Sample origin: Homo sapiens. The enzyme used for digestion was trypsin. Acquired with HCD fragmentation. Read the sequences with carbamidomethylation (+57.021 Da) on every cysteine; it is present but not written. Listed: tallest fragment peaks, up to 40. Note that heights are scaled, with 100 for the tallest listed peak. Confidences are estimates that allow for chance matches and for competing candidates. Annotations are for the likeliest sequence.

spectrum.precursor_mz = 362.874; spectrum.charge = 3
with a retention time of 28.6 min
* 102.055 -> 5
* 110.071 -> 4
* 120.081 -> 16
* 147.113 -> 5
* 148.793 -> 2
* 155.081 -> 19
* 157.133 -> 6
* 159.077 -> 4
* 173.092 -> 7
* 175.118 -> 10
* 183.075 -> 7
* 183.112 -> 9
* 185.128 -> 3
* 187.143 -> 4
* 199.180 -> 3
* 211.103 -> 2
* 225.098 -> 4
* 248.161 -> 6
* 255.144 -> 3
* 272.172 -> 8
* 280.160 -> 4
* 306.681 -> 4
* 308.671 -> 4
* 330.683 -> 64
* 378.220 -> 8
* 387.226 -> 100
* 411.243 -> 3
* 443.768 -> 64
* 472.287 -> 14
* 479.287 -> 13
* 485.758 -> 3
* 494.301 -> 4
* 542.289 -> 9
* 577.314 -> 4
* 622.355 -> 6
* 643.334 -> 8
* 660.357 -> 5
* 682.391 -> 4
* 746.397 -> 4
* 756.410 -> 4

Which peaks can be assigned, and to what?
y1 +R (175.118); y2 +P (272.172); y4(2+) +MR (280.160); y5 +T (660.357); y5(2+) (330.683); y6(2+) +L (387.226); y7(2+) +L (443.768); y8(2+) +A (479.287); y2-17 (255.144); y3-17 (411.243); y4-17 (542.289); y5-17 (643.334); y6-18(2+) (378.220); b2-18 (183.075); a1 (102.055); a2 (173.092); int. AL-28 (157.133); int. AL (185.128)

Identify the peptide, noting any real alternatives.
{"EALLTMRPR": 0.99}

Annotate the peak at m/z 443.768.
Assignment for m/z 443.768: y7(2+), i.e. the last 7 residues (LLTMRPR), charge 2+.

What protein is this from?
Oviduct-specific glycoprotein (OVGP1, Q12889), residues 170 to 178.

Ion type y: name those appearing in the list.
y1, y2, y4, y5, y6, y7 and y8.